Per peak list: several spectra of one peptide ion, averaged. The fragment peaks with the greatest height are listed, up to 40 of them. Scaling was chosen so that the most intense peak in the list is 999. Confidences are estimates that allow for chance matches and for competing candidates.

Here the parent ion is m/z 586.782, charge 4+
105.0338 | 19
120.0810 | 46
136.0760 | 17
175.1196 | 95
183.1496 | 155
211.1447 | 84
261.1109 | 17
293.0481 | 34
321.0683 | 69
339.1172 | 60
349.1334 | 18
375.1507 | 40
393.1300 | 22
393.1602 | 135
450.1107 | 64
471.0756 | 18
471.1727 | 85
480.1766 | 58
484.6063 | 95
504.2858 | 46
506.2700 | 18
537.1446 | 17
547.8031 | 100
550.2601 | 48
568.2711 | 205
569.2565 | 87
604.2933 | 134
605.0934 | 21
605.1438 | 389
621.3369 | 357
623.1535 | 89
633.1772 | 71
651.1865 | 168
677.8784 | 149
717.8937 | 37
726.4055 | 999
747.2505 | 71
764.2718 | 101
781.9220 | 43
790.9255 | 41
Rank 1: C[+57.0215]C[+57.0215]ESNLEPLFSGYIETLRR, firm
Modifications: carbamidomethylation on C1 and carbamidomethylation on C2
Calculated monoisotopic mass: 2343.0988 Da
Explained intensity: 65%
Backbone bonds with an ion: 11 of 18
Identified fragments: F immonium 120.0810 | Y immonium 136.0760 | y1 175.1196 | internal PL-CO 183.1496 | internal PL 211.1447 | b2 321.0683 | b3 450.1107 | y12^3 484.6063 | y8^2 504.2858 | b4 537.1446 | y9^2 547.8031 | y10^2 621.3369 | b5-H2O 633.1772 | b5 651.1865 | y11^2 677.8784 | y12-NH3^2 717.8937 | y12^2 726.4055 | b6-NH3 747.2505 | b6 764.2718 | y13-H2O^2 781.9220 | y13^2 790.9255

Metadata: Organism: Homo sapiens. Fragmentation type: HCD.